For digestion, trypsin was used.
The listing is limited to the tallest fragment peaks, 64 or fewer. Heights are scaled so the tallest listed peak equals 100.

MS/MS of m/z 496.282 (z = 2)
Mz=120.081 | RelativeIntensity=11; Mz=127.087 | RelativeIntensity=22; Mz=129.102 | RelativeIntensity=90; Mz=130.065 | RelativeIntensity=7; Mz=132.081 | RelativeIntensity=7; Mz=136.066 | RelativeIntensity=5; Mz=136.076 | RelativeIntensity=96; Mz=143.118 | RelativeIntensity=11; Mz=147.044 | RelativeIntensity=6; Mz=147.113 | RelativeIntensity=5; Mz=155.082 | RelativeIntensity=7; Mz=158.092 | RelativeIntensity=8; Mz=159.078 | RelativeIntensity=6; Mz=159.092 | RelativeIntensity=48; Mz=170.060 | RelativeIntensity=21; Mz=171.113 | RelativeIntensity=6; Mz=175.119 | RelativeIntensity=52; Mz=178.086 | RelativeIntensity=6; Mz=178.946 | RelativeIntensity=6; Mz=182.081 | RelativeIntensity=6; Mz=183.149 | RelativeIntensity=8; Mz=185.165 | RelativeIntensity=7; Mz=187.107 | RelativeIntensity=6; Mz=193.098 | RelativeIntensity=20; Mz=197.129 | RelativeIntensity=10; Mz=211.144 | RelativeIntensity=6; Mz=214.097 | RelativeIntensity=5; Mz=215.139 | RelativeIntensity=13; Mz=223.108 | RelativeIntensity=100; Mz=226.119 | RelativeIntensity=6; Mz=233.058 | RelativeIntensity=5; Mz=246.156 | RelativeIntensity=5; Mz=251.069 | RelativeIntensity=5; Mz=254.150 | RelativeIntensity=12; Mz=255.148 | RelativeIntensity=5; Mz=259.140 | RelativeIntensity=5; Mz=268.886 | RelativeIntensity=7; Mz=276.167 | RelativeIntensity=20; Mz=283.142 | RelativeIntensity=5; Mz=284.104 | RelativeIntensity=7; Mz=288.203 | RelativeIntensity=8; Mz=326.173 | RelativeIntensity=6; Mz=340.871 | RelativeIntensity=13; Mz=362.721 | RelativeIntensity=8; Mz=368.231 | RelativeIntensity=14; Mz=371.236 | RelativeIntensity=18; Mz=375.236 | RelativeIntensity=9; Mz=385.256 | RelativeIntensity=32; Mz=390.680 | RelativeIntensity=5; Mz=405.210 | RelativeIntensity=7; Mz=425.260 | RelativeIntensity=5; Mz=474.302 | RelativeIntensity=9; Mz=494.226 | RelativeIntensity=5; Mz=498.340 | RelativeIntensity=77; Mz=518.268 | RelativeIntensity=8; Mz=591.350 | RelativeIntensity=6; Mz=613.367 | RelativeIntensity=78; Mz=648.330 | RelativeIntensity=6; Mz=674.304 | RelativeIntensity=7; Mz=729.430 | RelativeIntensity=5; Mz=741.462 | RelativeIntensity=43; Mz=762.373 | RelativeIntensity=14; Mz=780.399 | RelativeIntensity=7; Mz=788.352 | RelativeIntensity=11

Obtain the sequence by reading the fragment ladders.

Charge 2+ and m/z 496.282 put the neutral mass of the precursor at 990.549 Da.

The y-ion series, read from the C-terminus, with a start of 19.018 (water plus a proton):
y1 175.119: +156.101 = R
y2 288.203: +113.084 = L/I
y3 385.256: +97.053 = P
y4 498.340: +113.084 = L/I
y5 613.367: +115.027 = D
y6 741.462: +128.095 = K
Mass difference, last y ion to MH+: 250.09 = a gap consistent with C + F, or S + Y

The steps fix [gap 250.09]KDLPLR, where a mass stands for residues that they leave open. Leu and Ile weigh the same, so both are written L.

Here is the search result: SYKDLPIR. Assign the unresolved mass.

250.09: SY, 250.095 by calculation
The peptide's calculated mass is 990.550 Da.

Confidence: 99%
Peak assignments: a2 at 223.108; Imm-Y at 136.076; y5 at 613.367; y4 at 498.340; y1 at 175.119; y6 at 741.462; y3 at 385.256; y6²⁺ at 371.236; y3-NH3 at 368.231; LP-CO internal at 183.149; y1-NH3 at 158.092; y6-NH3²⁺ at 362.721; y2 at 288.203; DLP internal at 326.173; LP internal at 211.144; b4 at 494.226